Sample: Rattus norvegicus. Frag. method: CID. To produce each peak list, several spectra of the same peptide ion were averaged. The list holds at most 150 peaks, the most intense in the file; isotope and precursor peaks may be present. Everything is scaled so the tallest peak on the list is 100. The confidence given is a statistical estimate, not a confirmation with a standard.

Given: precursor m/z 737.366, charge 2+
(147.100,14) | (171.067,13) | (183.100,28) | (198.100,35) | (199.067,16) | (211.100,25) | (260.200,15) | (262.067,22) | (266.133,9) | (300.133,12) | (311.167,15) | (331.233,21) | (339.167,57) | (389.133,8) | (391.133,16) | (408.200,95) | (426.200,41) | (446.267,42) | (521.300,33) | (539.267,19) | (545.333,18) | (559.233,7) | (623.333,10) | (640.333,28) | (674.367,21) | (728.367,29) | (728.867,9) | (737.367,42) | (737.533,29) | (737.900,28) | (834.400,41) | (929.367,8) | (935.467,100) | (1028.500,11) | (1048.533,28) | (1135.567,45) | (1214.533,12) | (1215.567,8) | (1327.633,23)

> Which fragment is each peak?
ion	m/z
y2	260.200
y3	331.233
y4	446.267
y5	545.333
y6	674.367
y7	834.400
y8	935.467
y9	1048.533
y10	1135.567
b2	211.100
b3	339.167
b4	426.200
b5	539.267
b6	640.333
b8	929.367
b9	1028.500
b11	1214.533
b12	1327.633
y11-H2O(2+)	623.333
b4-H2O	408.200
a3	311.167
parent-H2O(2+)	728.367
parent(2+)	737.367
internal TC(cam)E	391.133
parent-H2O(2+) isotope	728.867

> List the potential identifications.
Q(pyro)VQSLTC(cam)EVDALK
Reliability: high, 99%

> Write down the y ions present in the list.
y2, y3, y4, y5, y6, y7, y8, y9 and y10.